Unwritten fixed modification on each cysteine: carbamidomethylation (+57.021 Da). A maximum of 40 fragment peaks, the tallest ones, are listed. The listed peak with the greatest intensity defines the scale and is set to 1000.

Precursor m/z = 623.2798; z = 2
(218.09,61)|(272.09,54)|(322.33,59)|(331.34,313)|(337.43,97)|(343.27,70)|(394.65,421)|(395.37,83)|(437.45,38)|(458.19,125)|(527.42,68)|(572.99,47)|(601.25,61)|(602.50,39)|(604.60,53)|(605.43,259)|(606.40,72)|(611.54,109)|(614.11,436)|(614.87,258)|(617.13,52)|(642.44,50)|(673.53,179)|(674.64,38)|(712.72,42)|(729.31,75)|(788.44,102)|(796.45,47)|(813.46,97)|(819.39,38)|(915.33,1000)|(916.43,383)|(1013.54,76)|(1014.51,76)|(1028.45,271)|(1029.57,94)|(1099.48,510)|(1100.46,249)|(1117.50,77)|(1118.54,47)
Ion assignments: y(2) (218.09); y(3) (331.34); y(6) (673.53); y(6) 2+ (337.43); y(7) (788.44); y(7) 2+ (394.65); b(2) (272.09); b(3) (343.27); b(4) (458.19); b(6) (729.31); b(8) (915.33); b(9) (1028.45); b(10) (1099.48); y(10)-NH3 (1117.50); parent-H2O 2+ (614.11); y(6) iso1 (674.64); b(8) iso1 (916.43); b(9) iso1 (1029.57); b(10) iso1 (1100.46); y(10)-NH3 iso1 (1118.54)
Suggested sequence: [-18.0106]-ECADDRADLAK
Confidence: 99%
Other contenders: none
Mods: dehydration on the N-terminus; Elemental formula: C49H80N16O20S; Precursor error: -0.4 ppm; Cleavages seen: 8 of 10; From protein: Albumin (ALB, P02768); Protein positions: 276-286; Species: Homo sapiens; Measured neutral mass: 1244.545 Da; Order not fixed by the main ion series: E1-C2, A7-D8

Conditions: Sample organism: Homo sapiens. The sample: strain: BT474; material: isolated integrin-associated adhesion complexes. Instrument of acquisition: LTQ FT. Expect fragment mass errors of up to 0.5 m/z.